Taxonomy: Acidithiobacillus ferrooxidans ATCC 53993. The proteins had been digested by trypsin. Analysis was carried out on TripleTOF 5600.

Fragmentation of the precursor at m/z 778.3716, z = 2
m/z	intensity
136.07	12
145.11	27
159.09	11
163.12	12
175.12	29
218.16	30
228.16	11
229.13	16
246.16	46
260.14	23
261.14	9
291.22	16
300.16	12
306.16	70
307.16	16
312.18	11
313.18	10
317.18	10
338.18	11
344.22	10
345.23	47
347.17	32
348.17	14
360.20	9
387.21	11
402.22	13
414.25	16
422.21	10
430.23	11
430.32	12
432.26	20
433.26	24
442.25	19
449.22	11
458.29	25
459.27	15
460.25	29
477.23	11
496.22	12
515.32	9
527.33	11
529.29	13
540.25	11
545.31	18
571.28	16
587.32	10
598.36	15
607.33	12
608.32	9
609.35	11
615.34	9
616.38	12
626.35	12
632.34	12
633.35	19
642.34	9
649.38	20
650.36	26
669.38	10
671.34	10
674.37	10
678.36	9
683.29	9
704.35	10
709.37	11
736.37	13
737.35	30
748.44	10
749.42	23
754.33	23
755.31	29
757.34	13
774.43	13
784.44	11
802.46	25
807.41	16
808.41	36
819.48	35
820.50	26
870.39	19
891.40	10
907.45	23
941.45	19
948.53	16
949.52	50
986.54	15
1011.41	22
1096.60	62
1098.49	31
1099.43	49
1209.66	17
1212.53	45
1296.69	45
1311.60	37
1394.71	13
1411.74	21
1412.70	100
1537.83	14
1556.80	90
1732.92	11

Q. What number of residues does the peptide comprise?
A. Length: 13 residues.

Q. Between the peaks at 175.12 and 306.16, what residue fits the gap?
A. Between the peaks lies a gap of 131.04, matching methionine (M), for which the residue mass is 131.04.

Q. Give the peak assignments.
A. 175.12: y1 | 306.16: y2 | 1011.41: y9 | 246.16: b1 | 345.23: b2 | 616.38: b5 | 986.54: b9 | 527.33: b4-H2O | 598.36: b5-H2O | 784.44: b7-H2O | 218.16: a1 | 430.32: a3 | 145.11: whole tag

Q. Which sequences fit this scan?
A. {"[iTRAQ4plex]-TVLSAADIAC[Methylthio]DMR": "99%"}

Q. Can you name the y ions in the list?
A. y1, y2 and y9.